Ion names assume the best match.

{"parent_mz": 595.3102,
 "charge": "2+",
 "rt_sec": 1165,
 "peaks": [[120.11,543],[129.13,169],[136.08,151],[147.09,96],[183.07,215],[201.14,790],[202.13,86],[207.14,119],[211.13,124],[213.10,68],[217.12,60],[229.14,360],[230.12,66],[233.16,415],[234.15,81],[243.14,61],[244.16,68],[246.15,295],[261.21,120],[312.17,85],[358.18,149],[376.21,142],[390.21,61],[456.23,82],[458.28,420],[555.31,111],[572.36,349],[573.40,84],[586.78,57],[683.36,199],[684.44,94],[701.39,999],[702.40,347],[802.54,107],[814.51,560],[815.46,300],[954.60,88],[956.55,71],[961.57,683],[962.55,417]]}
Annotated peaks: 120.11 -> F immonium, 129.13 -> y1-18, 147.09 -> y1, 201.14 -> a2, 211.13 -> b2-18, 229.14 -> b2, 246.15 -> y2, 358.18 -> b3-18, 376.21 -> b3, 458.28 -> y4, 555.31 -> y5-17, 572.36 -> y5, 573.40 -> y5 iso1, 683.36 -> y6-18, 684.44 -> y6-18 iso1, 701.39 -> y6, 702.40 -> y6 iso1, 814.51 -> y7, 815.46 -> y7 iso1, 961.57 -> y8, 962.55 -> y8 iso1
Call: EVFIENPDVK (confidence 0.99)
Modifications: none
Precursor mass error: +2.7 ppm
Backbone bonds with an ion: 7 of 9
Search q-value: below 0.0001
Source protein: AAA family ATPase, CDC48 subfamily (Nmar_0101, A9A140)
Location: 439-448
Protein's organism: Nitrosopumilus maritimus
Neutral mass: 1188.606 Da

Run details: organism=Nitrosopumilus maritimus SCM1. The sample: strain: SCM1; material: whole cells; medium: trace metal clean medium with 1 mM ammonia. Proteins were proteolysed with trypsin. MS used: Orbitrap Fusion. Fragment masses are of low resolution, good to about 0.5 m/z.